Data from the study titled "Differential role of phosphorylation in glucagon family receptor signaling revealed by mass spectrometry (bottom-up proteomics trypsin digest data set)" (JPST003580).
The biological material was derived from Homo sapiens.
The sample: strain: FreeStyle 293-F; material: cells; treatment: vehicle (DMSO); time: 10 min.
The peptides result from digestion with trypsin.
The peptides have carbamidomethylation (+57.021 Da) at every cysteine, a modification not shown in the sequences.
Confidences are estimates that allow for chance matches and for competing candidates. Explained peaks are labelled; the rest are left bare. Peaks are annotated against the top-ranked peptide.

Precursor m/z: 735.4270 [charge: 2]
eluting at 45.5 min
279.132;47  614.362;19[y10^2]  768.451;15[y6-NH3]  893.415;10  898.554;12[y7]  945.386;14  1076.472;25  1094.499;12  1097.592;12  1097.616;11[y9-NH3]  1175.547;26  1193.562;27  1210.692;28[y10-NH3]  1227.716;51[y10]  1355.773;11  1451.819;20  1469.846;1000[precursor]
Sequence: IEISELNRVIQR (toss-up, 60%)
Neutral mass: 1468.839 Da